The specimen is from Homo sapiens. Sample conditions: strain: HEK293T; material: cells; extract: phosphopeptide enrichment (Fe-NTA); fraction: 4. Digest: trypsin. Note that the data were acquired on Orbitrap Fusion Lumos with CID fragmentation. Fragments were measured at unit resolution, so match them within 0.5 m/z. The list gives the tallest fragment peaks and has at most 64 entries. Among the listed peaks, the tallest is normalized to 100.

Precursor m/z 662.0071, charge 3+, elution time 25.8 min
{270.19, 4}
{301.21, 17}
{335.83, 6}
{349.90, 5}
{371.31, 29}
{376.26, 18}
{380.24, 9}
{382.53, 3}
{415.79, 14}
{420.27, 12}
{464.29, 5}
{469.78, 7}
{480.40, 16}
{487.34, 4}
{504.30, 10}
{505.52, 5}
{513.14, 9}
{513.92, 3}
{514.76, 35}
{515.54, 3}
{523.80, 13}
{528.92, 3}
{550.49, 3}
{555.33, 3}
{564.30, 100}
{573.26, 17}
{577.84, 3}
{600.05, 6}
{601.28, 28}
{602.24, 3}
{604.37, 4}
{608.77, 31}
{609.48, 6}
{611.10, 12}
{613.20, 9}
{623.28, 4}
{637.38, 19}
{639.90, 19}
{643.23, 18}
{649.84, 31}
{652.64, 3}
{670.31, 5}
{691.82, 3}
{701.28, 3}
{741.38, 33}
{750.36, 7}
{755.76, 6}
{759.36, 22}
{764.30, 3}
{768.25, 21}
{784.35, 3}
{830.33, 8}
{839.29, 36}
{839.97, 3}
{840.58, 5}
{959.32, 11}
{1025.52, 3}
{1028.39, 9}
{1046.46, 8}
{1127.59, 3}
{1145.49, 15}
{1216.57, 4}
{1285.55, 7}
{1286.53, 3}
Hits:
1) (+229.16)-NGSTAVAESVAS(+79.97)PQK(+229.16) - 99%
Chemical formula: C75[13C]8H141N20[15N]2O31P | Theoretical neutral mass: 1983.0080 Da | Error: -4.3 ppm | Cleavages seen: 9 of 14 | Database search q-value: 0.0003 | Source protein: TP53-binding protein 1 (TP53BP1, Q12888) | Location: 1017-1031 | Species: Homo sapiens | Observed mass: 1982.999 Da
Fragment ions: [(301.21, "y3++"), (335.83, "y4-H3PO4++"), (371.31, "y5-H3PO4++"), (376.26, "y1+"), (380.24, "b6++"), (415.79, "b7++"), (420.27, "y5++"), (464.29, "y7-H3PO4++"), (469.78, "y6++"), (480.40, "b8++"), (504.30, "y2+"), (513.14, "y7++"), (514.76, "b9-H2O++"), (523.80, "b9++"), (528.92, "y8-H3PO4++"), (564.30, "b10-H2O++ or y9-H3PO4++"), (573.26, "b10++"), (577.84, "y8++"), (601.28, "y3+"), (602.24, "y3+ isotope"), (608.77, "b11++"), (613.20, "y9++"), (643.23, "b5-NH3+ or b12-H3PO4++"), (649.84, "y11-H3PO4++"), (670.31, "y4-H3PO4+"), (691.82, "b13-H3PO4++"), (750.36, "y4-H2O+"), (755.76, "b14-H3PO4++"), (759.36, "b6+"), (768.25, "y4+"), (830.33, "b7+"), (839.29, "y5+"), (959.32, "b8+"), (1025.52, "y7+"), (1028.39, "b9-H2O+"), (1046.46, "b9+"), (1145.49, "b10+"), (1216.57, "b11+"), (1285.55, "b12-H3PO4+"), (1286.53, "b12-H3PO4+ isotope")]